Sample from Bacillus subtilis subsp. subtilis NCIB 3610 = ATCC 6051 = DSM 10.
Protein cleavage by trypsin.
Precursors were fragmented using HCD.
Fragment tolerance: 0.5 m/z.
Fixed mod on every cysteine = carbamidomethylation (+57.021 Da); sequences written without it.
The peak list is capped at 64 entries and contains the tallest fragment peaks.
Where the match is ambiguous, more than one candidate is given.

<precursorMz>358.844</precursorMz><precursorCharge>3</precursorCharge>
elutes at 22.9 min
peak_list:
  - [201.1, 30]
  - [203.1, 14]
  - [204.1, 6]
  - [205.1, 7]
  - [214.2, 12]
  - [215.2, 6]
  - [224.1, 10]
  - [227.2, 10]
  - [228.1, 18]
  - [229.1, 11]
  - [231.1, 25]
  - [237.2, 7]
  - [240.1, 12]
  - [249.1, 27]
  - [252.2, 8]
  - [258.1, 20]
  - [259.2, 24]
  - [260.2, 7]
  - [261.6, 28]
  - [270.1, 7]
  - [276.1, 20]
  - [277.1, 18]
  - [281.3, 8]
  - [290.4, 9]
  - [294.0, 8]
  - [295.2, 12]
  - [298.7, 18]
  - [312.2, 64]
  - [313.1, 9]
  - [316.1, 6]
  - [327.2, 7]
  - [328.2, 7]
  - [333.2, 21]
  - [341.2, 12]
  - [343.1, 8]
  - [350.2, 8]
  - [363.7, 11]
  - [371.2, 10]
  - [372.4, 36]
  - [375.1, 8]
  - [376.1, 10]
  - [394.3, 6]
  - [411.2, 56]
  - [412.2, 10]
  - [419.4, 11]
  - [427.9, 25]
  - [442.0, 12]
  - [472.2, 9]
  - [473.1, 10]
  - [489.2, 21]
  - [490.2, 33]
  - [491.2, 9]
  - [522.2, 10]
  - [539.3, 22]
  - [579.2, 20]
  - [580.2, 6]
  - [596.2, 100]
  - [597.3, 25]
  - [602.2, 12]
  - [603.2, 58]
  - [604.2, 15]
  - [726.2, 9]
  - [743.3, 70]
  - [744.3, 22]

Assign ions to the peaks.
y2 = 312.2, y3 = 411.2, y4 = 539.3, y4++ = 270.1, y5 = 596.2, y5++ = 298.7, y6 = 743.3, y6++ = 372.4, y8++ = 472.2, b2 = 203.1, b4++ = 240.1, y2-H2O = 294.0, y3-NH3 = 394.3, y3 iso1 = 412.2, y5 iso1 = 597.3, y6 iso1 = 744.3

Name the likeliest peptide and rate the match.
MAEFGQVHR (0.99)